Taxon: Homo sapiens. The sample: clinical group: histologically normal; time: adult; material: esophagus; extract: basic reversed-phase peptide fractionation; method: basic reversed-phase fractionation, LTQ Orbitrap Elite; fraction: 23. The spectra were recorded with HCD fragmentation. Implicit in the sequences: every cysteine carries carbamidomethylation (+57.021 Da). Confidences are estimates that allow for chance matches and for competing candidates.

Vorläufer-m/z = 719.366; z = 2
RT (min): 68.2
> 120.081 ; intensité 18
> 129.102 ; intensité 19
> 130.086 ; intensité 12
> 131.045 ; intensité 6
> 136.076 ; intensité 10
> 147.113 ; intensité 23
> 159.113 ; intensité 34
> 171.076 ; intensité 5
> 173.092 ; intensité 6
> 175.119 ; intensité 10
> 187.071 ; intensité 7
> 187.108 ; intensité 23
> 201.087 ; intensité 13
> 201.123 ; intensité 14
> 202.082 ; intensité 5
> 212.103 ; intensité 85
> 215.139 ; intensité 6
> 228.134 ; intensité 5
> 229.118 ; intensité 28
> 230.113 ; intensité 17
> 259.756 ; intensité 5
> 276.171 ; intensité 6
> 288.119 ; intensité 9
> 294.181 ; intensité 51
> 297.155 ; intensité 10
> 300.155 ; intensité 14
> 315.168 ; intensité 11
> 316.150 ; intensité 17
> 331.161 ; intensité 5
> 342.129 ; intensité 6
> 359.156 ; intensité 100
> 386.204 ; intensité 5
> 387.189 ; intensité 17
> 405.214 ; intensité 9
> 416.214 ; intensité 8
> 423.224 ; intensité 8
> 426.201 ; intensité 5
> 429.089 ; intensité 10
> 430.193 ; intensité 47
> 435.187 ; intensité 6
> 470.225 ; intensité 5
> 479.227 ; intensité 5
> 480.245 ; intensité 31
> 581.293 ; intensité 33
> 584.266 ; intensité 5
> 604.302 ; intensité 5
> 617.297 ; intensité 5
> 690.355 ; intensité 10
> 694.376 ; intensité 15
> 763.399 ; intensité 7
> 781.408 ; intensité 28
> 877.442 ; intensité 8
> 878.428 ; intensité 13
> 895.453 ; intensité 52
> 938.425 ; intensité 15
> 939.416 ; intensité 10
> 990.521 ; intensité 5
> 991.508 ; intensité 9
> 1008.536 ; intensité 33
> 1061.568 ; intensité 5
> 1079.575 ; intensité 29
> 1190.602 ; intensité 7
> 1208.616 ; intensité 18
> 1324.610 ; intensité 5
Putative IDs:
1. (+43.01)-SVEALNSLTGEFK: firm
Monoisotopic mass: 1436.7147 Da | Matched intensity: 80% | Protein: Creatine kinase M-type (CKM, P06732) | Observed mass: 1436.717 Da | Order not fixed by the main ion series: none
Matched peaks: 147.113 is y1, 294.181 is y2, 423.224 is y3, 480.245 is y4, 581.293 is y5, 694.376 is y6, 781.408 is y7, 895.453 is y8, 1008.536 is y9, 1079.575 is y10, 1208.616 is y11, 131.045 is b1, 230.113 is b2, 359.156 is b3, 430.193 is b4, 129.102 is y1-H2O, 130.086 is y1-NH3, 276.171 is y2-H2O, 405.214 is y3-H2O, 763.399 is y7-H2O, 877.442 is y8-H2O, 878.428 is y8-NH3, 990.521 is y9-H2O, 991.508 is y9-NH3, 1061.568 is y10-H2O, 1190.602 is y11-H2O, 212.103 is b2-H2O, 331.161 is a3, 173.092 is int EA-CO, 187.071 is int GE, 201.087 is int EA, 201.123 is int SL, 202.082 is int NS, 215.139 is int LT, 228.134 is int LN, 229.118 is int VE, 288.119 is int TGE, 297.155 is int LNS-H2O, 300.155 is int VEA, 315.168 is int LNS, 386.204 is int ALNS, 416.214 is int NSLT, 435.187 is int TGEF, 120.081 is imm F